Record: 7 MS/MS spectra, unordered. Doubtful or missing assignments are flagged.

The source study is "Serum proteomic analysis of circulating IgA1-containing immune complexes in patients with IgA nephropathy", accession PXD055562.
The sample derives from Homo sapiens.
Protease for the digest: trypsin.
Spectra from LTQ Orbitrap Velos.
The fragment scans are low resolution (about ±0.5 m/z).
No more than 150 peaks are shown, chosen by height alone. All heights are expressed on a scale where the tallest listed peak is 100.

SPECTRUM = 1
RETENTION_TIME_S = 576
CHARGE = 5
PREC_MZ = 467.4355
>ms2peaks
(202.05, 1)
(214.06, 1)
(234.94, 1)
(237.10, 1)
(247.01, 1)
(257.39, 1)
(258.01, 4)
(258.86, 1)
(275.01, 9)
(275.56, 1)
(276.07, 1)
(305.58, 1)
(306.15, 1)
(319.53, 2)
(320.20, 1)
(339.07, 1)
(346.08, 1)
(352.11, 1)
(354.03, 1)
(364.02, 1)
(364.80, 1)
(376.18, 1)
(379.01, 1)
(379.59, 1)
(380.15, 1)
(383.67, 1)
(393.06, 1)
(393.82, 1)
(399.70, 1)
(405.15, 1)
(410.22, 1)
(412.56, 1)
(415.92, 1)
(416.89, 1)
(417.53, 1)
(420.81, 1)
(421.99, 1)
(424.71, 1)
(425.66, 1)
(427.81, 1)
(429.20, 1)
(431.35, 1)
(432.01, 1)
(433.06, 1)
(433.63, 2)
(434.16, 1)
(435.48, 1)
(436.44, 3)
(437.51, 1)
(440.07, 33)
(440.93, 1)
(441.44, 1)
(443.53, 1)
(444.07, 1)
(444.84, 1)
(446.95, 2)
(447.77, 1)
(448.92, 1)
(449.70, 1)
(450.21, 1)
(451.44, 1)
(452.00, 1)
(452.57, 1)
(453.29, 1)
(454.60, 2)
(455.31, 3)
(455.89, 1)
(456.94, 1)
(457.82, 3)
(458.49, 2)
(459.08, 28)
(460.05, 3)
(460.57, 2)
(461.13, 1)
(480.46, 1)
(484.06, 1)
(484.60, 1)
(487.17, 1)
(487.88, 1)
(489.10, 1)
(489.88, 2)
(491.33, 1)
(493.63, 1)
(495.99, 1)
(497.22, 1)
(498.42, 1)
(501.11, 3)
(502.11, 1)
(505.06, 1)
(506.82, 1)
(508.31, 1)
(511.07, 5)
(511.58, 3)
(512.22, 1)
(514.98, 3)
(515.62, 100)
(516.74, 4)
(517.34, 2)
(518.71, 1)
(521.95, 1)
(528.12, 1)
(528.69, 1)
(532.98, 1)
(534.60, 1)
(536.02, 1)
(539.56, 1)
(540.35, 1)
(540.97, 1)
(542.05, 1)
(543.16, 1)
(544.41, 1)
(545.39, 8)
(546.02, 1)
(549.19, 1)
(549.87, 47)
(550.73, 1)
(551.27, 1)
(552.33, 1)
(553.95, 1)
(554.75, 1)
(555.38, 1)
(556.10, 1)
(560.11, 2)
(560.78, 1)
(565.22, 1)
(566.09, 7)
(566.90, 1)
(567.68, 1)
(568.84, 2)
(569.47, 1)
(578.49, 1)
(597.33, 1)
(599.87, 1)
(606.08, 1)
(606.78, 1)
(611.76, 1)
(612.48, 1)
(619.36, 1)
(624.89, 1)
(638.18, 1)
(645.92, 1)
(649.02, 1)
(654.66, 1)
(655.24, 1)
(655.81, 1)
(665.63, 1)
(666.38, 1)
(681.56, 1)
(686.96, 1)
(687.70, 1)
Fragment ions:
275.01,b2
501.11,b4
502.11,b4 iso1
566.09,y14(3+)
Likeliest peptide: HHPEHFSGRPREDRVPHSR (confidence 0.90)
Bond coverage: 3 of 18
Residues the ladder does not order: P3-E4, F6-R19

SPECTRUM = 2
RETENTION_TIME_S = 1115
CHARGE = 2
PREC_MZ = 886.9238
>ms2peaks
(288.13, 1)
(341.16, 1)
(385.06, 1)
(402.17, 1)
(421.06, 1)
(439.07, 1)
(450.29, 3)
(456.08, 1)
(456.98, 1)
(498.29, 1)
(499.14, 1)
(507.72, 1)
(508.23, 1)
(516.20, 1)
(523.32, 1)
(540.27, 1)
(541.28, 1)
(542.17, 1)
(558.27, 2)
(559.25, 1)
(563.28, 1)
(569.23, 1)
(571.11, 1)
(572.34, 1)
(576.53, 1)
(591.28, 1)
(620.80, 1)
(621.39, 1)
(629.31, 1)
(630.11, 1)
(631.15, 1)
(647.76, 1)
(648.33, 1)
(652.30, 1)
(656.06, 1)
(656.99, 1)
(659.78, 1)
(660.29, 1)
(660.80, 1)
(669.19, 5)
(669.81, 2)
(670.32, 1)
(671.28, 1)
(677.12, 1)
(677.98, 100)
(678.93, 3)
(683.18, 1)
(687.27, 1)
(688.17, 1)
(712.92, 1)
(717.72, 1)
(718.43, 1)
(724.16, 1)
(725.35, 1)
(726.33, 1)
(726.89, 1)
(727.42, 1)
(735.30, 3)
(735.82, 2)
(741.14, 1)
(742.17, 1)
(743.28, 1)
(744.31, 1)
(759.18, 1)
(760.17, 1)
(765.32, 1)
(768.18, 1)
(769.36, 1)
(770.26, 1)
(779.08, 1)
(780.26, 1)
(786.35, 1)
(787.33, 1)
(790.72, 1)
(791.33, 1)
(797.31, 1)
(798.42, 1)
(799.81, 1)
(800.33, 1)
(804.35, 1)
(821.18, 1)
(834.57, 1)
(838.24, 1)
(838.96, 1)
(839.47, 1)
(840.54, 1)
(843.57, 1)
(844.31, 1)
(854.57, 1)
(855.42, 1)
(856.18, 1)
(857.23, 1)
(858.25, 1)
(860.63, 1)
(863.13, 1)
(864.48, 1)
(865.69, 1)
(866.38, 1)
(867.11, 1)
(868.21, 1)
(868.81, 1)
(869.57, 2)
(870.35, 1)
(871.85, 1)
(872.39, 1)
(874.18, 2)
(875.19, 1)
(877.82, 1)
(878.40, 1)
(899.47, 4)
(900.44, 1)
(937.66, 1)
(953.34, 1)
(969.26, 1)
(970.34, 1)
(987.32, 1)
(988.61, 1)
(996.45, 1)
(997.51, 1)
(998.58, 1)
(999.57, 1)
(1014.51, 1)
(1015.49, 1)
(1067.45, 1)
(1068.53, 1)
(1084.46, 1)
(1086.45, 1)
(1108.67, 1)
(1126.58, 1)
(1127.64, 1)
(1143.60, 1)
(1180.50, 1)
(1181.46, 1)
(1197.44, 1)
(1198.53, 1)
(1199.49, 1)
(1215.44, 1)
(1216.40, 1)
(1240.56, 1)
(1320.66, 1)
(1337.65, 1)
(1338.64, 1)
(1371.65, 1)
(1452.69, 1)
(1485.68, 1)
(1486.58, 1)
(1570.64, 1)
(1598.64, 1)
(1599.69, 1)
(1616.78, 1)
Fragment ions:
450.29,y7(2+)
677.98,y11(2+)
735.30,y12(2+)
899.47,y7
900.44,y7 iso1
Likeliest peptide: SSEDPNEDIVERNIR (confidence 0.90)
Bond coverage: 3 of 14
Residues the ladder does not order: S1-E3, P5-D8, I9-R15

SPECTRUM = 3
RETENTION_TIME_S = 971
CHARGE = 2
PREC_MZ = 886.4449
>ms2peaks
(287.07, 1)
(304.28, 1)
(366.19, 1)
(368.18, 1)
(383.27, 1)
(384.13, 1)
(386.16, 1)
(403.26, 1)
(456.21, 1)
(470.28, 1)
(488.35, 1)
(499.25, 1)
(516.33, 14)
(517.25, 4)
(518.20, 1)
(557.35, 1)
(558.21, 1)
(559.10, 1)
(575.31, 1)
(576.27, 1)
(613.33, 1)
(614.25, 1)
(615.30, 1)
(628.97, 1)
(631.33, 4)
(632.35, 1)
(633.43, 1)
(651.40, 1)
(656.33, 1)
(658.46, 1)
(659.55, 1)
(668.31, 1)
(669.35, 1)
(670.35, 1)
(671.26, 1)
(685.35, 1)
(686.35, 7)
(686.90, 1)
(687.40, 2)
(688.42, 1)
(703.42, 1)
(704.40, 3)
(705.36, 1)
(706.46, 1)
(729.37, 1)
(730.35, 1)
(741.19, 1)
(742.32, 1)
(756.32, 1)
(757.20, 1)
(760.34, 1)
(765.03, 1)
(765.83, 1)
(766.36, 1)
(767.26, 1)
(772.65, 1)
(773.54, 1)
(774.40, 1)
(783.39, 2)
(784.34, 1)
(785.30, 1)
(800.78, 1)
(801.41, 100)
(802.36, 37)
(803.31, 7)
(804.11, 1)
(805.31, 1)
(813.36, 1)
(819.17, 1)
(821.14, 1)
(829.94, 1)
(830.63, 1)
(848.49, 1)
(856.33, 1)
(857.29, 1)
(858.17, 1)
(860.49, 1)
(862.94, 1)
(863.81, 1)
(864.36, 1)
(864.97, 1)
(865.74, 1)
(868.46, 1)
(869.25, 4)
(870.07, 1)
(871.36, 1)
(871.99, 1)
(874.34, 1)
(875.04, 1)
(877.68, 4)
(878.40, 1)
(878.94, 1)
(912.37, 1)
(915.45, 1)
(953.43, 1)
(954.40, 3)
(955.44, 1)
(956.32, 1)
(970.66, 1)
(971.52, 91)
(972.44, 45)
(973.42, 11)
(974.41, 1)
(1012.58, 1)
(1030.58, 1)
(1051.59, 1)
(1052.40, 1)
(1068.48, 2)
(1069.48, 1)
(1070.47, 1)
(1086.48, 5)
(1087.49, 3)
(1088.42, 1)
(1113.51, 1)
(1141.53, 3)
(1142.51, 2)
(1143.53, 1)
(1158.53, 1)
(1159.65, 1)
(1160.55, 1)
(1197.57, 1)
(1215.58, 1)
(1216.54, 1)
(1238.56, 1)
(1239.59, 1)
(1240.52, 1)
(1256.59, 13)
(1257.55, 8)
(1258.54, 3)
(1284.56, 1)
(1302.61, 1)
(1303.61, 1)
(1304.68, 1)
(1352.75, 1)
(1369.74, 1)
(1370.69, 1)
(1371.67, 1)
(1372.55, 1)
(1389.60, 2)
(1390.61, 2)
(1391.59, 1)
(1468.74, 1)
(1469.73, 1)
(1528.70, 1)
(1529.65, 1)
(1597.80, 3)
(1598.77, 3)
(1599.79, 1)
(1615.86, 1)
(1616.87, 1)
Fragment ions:
516.33,y4
517.25,y4 iso1
631.33,y5
632.35,y5 iso1
686.35,b6
801.41,b7
802.36,b7 iso1
877.68,precursor-H2O(2+)
954.40,y8-NH3
955.44,y8-NH3 iso1
971.52,y8
972.44,y8 iso1
1086.48,y9
1087.49,y9 iso1
1141.53,b10
1142.51,b10 iso1
1256.59,b11
1257.55,b11 iso1
1597.80,b14
1598.77,b14 iso1
Likeliest peptide: IIRSSEDPNEDIVER (confidence 0.99)
Bond coverage: 5 of 14
Residues the ladder does not order: I1-E6, P8-E10, I12-E14

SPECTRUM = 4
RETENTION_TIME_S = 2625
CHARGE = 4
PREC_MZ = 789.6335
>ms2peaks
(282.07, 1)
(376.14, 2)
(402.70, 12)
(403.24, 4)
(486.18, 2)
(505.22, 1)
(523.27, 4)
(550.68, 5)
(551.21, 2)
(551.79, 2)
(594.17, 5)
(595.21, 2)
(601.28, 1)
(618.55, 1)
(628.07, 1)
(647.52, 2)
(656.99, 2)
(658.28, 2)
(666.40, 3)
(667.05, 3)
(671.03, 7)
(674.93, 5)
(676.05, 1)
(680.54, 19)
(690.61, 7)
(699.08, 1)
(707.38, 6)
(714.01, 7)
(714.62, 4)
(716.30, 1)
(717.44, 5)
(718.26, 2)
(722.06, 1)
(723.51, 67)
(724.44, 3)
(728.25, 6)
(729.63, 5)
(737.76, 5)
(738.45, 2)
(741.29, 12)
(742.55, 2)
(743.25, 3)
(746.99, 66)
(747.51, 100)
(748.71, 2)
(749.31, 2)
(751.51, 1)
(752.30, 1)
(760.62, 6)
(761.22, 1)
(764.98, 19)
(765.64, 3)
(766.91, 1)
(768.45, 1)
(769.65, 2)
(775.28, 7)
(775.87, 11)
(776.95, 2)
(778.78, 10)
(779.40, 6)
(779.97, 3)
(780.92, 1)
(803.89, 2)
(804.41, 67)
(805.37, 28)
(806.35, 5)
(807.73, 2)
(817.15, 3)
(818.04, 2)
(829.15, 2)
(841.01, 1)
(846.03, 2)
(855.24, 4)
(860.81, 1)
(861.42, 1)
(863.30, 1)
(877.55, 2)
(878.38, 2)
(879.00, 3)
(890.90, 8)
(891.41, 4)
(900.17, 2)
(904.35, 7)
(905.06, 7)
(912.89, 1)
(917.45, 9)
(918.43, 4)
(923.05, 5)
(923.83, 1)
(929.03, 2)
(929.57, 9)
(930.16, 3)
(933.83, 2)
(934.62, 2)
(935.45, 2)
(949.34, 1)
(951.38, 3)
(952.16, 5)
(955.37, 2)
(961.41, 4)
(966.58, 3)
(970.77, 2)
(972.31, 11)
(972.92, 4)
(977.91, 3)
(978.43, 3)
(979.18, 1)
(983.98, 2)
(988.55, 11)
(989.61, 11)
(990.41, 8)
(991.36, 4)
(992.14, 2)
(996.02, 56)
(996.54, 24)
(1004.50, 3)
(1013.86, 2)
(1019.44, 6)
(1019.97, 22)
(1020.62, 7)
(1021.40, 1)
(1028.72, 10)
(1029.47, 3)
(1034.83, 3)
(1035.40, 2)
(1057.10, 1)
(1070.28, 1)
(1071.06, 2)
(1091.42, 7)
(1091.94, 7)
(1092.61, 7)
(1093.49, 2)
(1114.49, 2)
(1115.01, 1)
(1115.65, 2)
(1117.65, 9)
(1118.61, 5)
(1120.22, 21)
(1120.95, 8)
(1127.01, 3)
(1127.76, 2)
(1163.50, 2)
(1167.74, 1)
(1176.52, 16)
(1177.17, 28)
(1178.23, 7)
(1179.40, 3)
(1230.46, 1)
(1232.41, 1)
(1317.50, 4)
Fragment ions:
402.70,y7(2+)
486.18,b5
523.27,y4
594.17,y5
595.21,y5 iso1
680.54,b18(3+)
707.38,y6
723.51,b19(3+)
746.99,b20(3+)
804.41,y7
805.37,y7 iso1
890.90,y23(3+)
917.45,y8
918.43,y8 iso1
972.31,y25(3+)
988.55,y9
996.02,y26(3+)
1019.97,b18(2+)
1117.65,y10
1118.61,y10 iso1
1120.22,b20(2+)
1176.52,b21(2+)
Likeliest peptide: VAAEDWKKGETFSC[+45.9877]M[+15.9949]VGHEALPLAFTQK (confidence 0.90)

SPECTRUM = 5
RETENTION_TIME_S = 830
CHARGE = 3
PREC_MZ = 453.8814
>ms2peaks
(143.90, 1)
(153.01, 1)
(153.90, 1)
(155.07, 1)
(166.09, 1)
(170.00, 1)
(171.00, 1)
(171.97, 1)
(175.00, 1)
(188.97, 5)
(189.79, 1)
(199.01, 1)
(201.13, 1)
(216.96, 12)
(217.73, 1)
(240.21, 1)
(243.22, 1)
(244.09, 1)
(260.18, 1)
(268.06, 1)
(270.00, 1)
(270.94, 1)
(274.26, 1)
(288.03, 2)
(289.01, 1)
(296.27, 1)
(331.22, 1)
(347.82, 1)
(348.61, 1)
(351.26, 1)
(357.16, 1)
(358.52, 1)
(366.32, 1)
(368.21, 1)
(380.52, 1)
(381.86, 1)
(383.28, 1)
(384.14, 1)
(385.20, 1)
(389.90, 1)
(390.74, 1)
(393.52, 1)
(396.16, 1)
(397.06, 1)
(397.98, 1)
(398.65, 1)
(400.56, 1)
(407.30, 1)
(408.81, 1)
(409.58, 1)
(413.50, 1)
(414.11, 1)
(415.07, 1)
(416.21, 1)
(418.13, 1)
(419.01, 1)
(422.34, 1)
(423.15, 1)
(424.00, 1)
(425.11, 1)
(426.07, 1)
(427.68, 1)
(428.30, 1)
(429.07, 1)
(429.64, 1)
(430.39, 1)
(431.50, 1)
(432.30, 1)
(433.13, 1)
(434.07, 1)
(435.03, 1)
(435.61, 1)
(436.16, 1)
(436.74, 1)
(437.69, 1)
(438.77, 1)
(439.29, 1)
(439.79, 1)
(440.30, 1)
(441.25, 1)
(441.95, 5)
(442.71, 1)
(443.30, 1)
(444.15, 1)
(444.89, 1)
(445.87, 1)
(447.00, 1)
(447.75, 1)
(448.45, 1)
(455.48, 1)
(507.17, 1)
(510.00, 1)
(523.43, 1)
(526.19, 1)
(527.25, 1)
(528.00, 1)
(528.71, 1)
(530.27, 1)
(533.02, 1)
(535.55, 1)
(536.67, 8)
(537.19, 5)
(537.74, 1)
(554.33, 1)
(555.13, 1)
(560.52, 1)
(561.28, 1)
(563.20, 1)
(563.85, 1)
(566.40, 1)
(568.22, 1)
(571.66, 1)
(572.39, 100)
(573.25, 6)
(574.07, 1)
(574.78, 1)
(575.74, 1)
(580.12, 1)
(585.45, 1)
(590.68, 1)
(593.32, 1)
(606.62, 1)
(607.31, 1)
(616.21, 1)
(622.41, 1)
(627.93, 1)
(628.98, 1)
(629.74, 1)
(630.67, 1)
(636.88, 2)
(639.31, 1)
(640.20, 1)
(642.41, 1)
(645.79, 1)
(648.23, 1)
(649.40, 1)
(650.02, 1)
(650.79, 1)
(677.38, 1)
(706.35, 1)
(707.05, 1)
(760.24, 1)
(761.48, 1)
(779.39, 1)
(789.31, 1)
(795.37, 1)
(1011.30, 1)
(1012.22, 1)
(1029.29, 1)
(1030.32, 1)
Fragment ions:
188.97,a2
216.96,b2
441.95,b8-H2O(2+)
536.67,y8(2+)
572.39,y9(2+)
Likeliest peptide: SEAYNTFSERR (confidence 0.90)
Bond coverage: 2 of 10
Residues the ladder does not order: S1-E2, Y4-R11

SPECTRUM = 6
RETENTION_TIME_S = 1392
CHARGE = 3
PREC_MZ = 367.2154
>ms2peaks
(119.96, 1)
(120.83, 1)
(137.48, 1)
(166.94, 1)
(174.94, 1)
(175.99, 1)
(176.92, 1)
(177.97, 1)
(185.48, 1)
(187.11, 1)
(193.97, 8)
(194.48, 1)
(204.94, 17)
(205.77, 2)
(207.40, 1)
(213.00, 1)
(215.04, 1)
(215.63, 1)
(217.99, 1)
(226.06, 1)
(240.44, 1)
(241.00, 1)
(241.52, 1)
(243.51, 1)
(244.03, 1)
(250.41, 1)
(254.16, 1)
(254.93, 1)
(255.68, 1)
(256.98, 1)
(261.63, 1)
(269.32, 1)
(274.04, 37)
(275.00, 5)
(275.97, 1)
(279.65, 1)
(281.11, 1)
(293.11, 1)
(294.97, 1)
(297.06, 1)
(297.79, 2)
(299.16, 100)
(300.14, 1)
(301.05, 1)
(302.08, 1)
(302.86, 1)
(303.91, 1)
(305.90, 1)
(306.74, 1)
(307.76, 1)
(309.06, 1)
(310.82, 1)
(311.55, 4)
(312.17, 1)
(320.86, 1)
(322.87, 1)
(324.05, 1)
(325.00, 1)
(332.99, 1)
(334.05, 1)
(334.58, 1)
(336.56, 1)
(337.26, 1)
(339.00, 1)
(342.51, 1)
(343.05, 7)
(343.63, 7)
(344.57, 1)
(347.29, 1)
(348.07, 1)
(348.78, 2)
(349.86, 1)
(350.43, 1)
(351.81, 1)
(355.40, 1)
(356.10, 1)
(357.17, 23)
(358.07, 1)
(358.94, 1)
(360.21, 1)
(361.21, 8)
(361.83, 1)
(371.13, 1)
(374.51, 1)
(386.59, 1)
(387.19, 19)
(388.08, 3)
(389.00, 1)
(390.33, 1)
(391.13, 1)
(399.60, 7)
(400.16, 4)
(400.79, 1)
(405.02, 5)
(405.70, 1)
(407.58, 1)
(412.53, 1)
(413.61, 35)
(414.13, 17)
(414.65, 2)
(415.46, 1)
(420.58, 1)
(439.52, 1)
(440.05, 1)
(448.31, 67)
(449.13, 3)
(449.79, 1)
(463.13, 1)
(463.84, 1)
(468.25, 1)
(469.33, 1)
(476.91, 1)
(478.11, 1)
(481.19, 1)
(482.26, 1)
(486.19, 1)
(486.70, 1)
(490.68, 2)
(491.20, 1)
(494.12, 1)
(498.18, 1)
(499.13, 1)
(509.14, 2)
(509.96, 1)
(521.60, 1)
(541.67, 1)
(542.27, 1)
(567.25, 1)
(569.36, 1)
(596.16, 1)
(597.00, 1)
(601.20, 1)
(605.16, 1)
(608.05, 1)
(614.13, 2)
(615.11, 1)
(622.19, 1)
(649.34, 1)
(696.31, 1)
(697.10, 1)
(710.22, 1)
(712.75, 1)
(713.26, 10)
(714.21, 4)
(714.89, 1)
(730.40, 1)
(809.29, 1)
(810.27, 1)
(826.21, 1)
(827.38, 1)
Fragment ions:
357.17,y6(2+) or b7(2+)
361.21,precursor-H2O(3+)
400.16,y7(2+)
413.61,b8(2+)
Likeliest peptide: QTASPARLQK (confidence 0.45)

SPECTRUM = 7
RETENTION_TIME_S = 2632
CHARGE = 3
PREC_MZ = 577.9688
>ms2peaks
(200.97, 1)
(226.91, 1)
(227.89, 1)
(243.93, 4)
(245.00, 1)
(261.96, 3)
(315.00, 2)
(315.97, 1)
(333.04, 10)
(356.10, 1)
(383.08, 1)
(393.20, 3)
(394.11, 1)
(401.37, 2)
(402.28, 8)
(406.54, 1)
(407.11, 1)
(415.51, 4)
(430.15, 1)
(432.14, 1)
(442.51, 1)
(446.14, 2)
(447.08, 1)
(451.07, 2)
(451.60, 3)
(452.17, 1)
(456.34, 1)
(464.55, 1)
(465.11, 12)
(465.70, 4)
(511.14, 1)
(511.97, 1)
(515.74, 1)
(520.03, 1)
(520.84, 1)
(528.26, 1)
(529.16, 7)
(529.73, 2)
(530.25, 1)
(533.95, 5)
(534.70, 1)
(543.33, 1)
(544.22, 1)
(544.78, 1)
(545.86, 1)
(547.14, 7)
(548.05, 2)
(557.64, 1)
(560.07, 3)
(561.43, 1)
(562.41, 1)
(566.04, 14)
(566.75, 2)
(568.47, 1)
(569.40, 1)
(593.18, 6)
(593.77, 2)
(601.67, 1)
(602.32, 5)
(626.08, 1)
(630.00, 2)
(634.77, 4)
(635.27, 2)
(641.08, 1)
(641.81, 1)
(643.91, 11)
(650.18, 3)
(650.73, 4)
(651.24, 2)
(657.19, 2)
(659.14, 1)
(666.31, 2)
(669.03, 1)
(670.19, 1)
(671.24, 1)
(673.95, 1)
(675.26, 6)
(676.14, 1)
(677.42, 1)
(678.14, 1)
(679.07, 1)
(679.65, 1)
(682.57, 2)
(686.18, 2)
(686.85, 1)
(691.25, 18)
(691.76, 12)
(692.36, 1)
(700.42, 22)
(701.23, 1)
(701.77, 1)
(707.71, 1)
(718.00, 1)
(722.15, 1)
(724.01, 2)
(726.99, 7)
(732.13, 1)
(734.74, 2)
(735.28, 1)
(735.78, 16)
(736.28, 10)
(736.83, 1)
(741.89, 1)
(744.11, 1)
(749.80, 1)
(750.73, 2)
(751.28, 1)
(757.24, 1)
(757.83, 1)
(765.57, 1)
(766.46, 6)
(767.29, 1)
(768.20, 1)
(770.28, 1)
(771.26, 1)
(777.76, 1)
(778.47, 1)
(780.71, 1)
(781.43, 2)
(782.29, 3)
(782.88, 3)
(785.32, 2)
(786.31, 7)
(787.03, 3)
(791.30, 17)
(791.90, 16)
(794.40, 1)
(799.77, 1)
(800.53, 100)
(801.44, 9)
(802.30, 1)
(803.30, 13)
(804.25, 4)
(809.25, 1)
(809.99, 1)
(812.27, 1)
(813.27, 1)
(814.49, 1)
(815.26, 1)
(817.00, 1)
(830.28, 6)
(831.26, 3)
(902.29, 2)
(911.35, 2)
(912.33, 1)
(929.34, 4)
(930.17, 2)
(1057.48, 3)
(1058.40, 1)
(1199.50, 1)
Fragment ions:
243.93,y2-H2O
261.96,y2
333.04,y3
393.20,y7-H2O(2+)
402.28,y7(2+)
415.51,b7(2+)
446.14,y4
451.60,y8(2+)
465.11,b8(2+)
547.14,y5
548.05,y5 iso1
602.32,y10(2+)
634.77,b11-H2O(2+)
643.91,b11(2+)
666.31,y11(2+)
675.26,y6
676.14,y6 iso1
691.25,b12-H2O(2+)
700.42,b12(2+)
735.78,b13(2+)
766.46,y13(2+)
786.31,y7-NH3
791.30,b14-H2O(2+)
800.53,b14(2+)
803.30,y7
804.25,y7 iso1
830.28,b7
831.26,b7 iso1
929.34,b8
930.17,b8 iso1
1057.48,b9
1058.40,b9 iso1
Likeliest peptide: VTSIQDWVQKTIAEN (confidence 0.99)
Bond coverage: 11 of 14
Residues the ladder does not order: V1-T2, S3-I4, D6-W7